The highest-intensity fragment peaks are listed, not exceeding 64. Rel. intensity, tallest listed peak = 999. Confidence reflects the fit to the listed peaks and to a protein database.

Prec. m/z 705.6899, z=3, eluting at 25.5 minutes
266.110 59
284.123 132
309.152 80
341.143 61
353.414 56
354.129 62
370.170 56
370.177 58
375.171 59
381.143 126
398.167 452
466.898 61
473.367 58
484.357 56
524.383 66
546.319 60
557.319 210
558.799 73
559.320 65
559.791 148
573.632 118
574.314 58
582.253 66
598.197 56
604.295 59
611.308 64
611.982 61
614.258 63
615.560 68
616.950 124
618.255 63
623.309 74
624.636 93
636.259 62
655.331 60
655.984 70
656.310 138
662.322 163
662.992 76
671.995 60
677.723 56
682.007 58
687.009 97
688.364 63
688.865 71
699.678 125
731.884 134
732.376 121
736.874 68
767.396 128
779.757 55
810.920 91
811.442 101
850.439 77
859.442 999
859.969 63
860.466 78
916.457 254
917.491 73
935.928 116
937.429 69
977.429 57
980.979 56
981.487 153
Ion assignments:
| m/z | ion |
|---|---|
| 557.319 | y10++ |
| 688.364 | y12++ |
| 731.884 | y13++ |
| 767.396 | y14++ |
| 810.920 | y15++ |
| 859.442 | y16++ |
| 916.457 | y17++ |
| 611.308 | y17+++ |
| 980.979 | y18++ |
| 284.123 | b3 |
| 398.167 | b4 |
| 582.253 | b6 |
| 935.928 | b18++ |
| 850.439 | y16-H2O++ |
| 266.110 | b3-H2O |
| 381.143 | b4-NH3 |
| 636.259 | b7-NH3 |
| 370.170 | a4 |
| 699.678 | parent-H2O+++ |
| 341.143 | int PEN |
| 688.865 | y12++ 13C |
Interpretation: GPENPSASFDGTPAREEKLL
P(correct): 90%
Calculated mass: 2114.0280 Da; Matched intensity: 50%; Observed mass: 2114.048 Da; Residues whose order the peaks leave open: G1-P2, F9-D10, G11-K18

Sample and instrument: The origin of the sample is Mus musculus. Conditions of this sample: material: hippocampus; extract: endogenous peptide extract. The analysis was done without digesting the sample with a protease. The experiment used timsTOF HT as its mass spectrometer.